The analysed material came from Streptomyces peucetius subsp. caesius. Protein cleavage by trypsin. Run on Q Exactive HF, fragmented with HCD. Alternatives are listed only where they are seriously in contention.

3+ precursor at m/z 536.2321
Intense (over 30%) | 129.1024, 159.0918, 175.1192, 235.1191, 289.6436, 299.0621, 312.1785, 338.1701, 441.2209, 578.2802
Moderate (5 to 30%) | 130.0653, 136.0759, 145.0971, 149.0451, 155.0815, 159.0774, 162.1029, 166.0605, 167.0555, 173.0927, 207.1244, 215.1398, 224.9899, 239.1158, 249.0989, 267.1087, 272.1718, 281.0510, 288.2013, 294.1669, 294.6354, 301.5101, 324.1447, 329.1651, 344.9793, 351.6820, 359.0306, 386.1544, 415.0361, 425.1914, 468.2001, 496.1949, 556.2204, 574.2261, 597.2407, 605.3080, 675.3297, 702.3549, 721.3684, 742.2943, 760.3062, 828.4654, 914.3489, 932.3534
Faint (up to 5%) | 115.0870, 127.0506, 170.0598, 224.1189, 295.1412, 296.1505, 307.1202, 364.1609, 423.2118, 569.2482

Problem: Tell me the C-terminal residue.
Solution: Arginine, symbol R.

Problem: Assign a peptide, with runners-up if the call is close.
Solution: GDWHTGYDPHEHR
Match confidence: almost certain, 98%

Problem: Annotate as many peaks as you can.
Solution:
136.0759  imm. Y
159.0774  internal TG
159.0918  imm. W
175.1192  y1
207.1244  internal PH-28
235.1191  internal PH
239.1158  internal HT
249.0989  internal HE-18
267.1087  internal HE
289.6436  y4^2
294.1669  y2-18
296.1505  internal WH-28
312.1785  y2
324.1447  internal WH
329.1651  y5-18^2
338.1701  y5^2
364.1609  internal PHE
423.2118  y3-18
425.1914  internal WHT
441.2209  y3
468.2001  a4
496.1949  b4
569.2482  a5
578.2802  y4
597.2407  b5
675.3297  y5
914.3489  b8-18
932.3534  b8

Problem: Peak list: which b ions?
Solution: b4, b5 and b8.

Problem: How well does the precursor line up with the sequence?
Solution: Against the calculated m/z of 536.2309, the error is +2.2 ppm.

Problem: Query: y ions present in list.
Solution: y1, y2, y3, y4 and y5.

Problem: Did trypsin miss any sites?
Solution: It has none.